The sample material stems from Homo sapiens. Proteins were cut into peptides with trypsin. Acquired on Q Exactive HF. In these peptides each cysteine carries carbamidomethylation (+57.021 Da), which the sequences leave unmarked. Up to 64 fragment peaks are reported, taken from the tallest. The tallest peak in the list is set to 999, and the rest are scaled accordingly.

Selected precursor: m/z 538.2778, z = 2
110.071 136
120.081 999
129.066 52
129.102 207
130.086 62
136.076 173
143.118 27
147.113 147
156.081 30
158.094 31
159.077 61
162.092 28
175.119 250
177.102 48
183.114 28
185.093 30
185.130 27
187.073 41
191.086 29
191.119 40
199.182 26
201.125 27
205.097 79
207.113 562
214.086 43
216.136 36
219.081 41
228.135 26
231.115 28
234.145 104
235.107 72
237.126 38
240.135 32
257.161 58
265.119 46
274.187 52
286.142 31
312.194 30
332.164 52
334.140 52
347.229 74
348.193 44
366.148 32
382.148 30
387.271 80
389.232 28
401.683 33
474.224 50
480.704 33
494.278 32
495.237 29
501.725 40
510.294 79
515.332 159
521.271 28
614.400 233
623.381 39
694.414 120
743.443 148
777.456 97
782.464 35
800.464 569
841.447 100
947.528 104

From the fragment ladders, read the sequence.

Charge 2+ and m/z 538.2778 put the neutral mass of the precursor at 1074.541 Da.

Beginning at water plus a proton (19.018), read the y ions from the C-terminus:
y1 147.113: +128.095 = K
y2 234.145: +87.032 = S
y3 347.229: +113.084 = L/I
y4 510.294: +163.065 = Y
y5 623.381: +113.087 = L/I
y6 694.414: +71.033 = A
y7 841.447: +147.033 = M(+15.99)
Last y ion to whole peptide (MH+): 234.10 = a gap, perhaps A + Y, or F + S, or H + P

In the b series, reading runs from the N-terminus and begins at a proton (1.007):
b2 235.107: +234.100 = a gap, perhaps A + Y, or F + S, or H + P
b3 382.148: +147.041 = M(+15.99)

Combined: [gap 234.100]M[+15.9949]ALYLSK. These steps give only the mass of each gap. L is written for L/I.

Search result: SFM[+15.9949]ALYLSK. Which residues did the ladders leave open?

SF accounts for the 234.100 gap (calc. 234.100).
The peptide's calculated mass is 1074.542 Da.

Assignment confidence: high, 99%
Matched peaks: 120.08 imm F, 129.10 y1-H2O+, 130.09 y1-NH3+, 136.08 imm Y, 147.11 y1+, 183.11 internal-LS-H2O, 185.13 internal-AL, 191.09 internal-M[+15.9949]A-CO, 201.13 internal-LS, 207.11 a2+, 216.14 y2-H2O+, 219.08 internal-M[+15.9949]A, 234.15 y2+, 235.11 b2+, 312.19 y5++, 332.16 internal-M[+15.9949]AL, 347.23 y3+, 348.19 internal-ALY, 366.15 internal-FM[+15.9949]A, 382.15 b3+, 510.29 y4+, 623.38 y5+, 694.41 y6+, 777.46 y7-CH4SO+, 841.45 y7+